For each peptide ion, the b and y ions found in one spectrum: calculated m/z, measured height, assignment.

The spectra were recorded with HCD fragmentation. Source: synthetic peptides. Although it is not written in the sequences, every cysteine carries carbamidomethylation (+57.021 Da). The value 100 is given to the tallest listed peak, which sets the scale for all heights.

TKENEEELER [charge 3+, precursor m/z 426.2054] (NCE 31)
918.416 <3> "y7+",
860.363 <4> "b7+",
804.373 <1> "y6+",
731.321 <8> "b6+",
675.331 <31> "y5+",
602.278 <18> "b5+",
588.281 <5> "y9++",
546.288 <100> "y4+",
473.235 <13> "b4+",
417.246 <86> "y3+",
359.193 <8> "b3+",
304.162 <51> "y2+",
301.643 <3> "b5++",
230.150 <14> "b2+",
209.126 <5> "y3++",
175.119 <50> "y1+"

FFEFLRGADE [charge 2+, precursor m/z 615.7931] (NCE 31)
1083.510 <27> "y9+",
968.499 <6> "b8+",
936.442 <100> "y8+",
840.440 <4> "b6+",
807.400 <50> "y7+",
660.331 <23> "y6+",
547.247 <12> "y5+",
542.259 <3> "y9++",
424.187 <13> "b3+",
295.144 <36> "b2+",
263.087 <12> "y2+",
148.060 <10> "y1+"

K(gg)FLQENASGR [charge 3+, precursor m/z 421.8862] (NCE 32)
760.399 <10> "b5+",
633.295 <30> "y6+",
631.356 <16> "b4+",
504.252 <56> "y5+",
503.298 <44> "b3+",
473.243 <3> "b7++",
390.210 <100> "y4+",
319.172 <74> "y3+",
252.152 <3> "b3++",
232.140 <29> "y2+",
175.119 <23> "y1+"

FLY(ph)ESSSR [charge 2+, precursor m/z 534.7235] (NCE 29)
921.371 <20> "y7+",
808.287 <100> "y6+",
633.232 <2> "b4+",
565.258 <20> "y5+",
504.189 <8> "b3+",
461.189 <28> "y7++",
436.215 <13> "y4+",
349.183 <3> "y3+",
262.151 <3> "y2+",
261.160 <14> "b2+",
175.119 <2> "y1+"

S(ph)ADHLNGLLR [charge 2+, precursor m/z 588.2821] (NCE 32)
937.521 <3> "y8+",
822.494 <23> "y7+",
685.436 <75> "y6+",
572.352 <95> "y5+",
504.783 <7> "y9++",
491.129 <4> "b4+",
469.264 <13> "y8++",
458.309 <23> "y4+",
411.751 <100> "y7++",
401.287 <4> "y3+",
288.203 <7> "y2+",
175.119 <38> "y1+"

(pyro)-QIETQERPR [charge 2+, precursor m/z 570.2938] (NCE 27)
965.469 <5> "b8+",
868.416 <24> "b7+",
786.422 <2> "y6+",
712.315 <10> "b6+",
685.374 <3> "y5+",
583.272 <11> "b5+",
557.315 <6> "y4+",
458.236 <11> "y7++",
455.214 <19> "b4+",
428.273 <52> "y3+",
393.714 <100> "y6++",
354.166 <20> "b3+",
343.191 <5> "y5++",
279.161 <3> "y4++",
272.172 <63> "y2+",
225.123 <14> "b2+",
175.119 <14> "y1+"

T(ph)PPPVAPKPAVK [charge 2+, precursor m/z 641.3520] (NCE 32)
1100.683 <1> "y11+",
1003.630 <65> "y10+",
906.577 <100> "y9+",
809.524 <3> "y8+",
710.456 <9> "y7+",
639.419 <19> "y6+",
550.845 <53> "y11++",
502.319 <61> "y10++",
453.792 <13> "y9++",
414.271 <15> "y4+",
246.181 <4> "y2+",
147.113 <4> "y1+"

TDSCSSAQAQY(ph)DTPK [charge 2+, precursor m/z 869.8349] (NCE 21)
1495.504 <25> "b13+",
1394.457 <8> "b12+",
1279.430 <10> "b11+",
1275.525 <27> "y11+",
1188.493 <40> "y10+",
1101.461 <48> "y9+",
1036.400 <10> "b10+",
1030.424 <27> "y8+",
908.341 <23> "b9+",
902.366 <69> "y7+",
837.304 <51> "b8+",
831.328 <28> "y6+",
819.311 <24> "y14++",
761.798 <100> "y13++",
718.282 <37> "y12++",
709.246 <24> "b7+",
703.270 <36> "y5+",
638.209 <7> "b6+",
551.177 <11> "b5+",
464.145 <11> "b4+",
460.240 <10> "y4+",
345.213 <30> "y3+",
244.166 <44> "y2+"

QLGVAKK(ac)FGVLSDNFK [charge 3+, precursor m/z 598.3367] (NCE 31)
1196.631 <23> "y10+",
1026.526 <54> "y9+",
879.457 <70> "y8+",
832.972 <5> "y15++",
822.436 <16> "y7+",
776.430 <72> "y14++",
723.367 <100> "y6+",
698.385 <42> "y12++",
662.867 <29> "y11++",
610.283 <80> "y5+",
597.372 <16> "b6+",
523.251 <11> "y4+",
408.224 <18> "y3+",
362.187 <3> "y6++",
299.171 <6> "b3+",
294.181 <11> "y2+",
242.150 <15> "b2+",
147.113 <16> "y1+"